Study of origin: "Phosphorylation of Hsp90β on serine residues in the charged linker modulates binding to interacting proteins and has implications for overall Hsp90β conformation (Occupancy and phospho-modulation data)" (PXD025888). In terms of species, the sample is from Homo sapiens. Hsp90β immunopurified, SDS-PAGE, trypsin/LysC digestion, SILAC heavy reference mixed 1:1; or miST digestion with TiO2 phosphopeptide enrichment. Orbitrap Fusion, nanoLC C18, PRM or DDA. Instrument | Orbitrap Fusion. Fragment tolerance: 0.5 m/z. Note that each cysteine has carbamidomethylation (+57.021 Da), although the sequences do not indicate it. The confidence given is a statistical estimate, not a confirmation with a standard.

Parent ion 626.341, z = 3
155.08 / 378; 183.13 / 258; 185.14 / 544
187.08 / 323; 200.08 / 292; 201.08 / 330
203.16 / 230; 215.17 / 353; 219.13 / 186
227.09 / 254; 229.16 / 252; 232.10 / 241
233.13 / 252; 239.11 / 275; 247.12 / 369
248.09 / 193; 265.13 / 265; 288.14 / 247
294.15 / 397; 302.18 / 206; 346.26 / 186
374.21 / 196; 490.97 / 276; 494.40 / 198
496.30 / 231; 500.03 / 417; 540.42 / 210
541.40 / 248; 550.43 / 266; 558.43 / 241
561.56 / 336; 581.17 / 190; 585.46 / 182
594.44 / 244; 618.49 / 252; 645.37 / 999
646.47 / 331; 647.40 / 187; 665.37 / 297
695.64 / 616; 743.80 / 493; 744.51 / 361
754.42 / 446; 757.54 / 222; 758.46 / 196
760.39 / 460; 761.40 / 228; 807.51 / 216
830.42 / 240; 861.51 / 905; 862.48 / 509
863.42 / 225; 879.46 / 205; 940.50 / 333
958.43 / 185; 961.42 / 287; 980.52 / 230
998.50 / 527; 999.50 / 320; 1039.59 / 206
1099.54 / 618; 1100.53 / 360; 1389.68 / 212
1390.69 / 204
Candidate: K(+8.01)QVMGLITHTDSPYIR(+10.01)
Estimated confidence: 0.98
Other candidates: none close
Formula: C70[13C]12H135N17[15N]6O24S | Monoisotopic mass: 1875.9996 Da | Bonds covered: 11 of 15 | From protein: Pre-mRNA-splicing factor 38B (PRPF38B, Q5VTL8) | Residues: 143-158 | Species: Homo sapiens | Measured neutral mass: 1876.001 Da | Order not shown by the fragments: M4-L6, P13-I15
Fragment matches: y_5 at 645.37, y_7 at 861.51, y_9 at 1099.54, y_1 at 185.14, y_8 at 998.50, y_7+i at 862.48, y_6 at 760.39, y_8^2 at 500.03, b_2-H2O at 247.12, y_9+i at 1100.53, y_5+i at 646.47, y_8+i at 999.50, b_6 at 665.37, y_8-H2O^2 at 490.97, y_9^2 or b_10-H2O^2 at 550.43, b_2 at 265.13, y_9-H2O^2 or y_4-NH3 at 541.40, y_4 at 558.43, y_8-H2O at 980.52, y_6+i at 761.40, y_13^2 at 757.54, y_4-H2O at 540.42, b_8 at 879.46, y_15^3 at 581.17, b_3-H2O at 346.26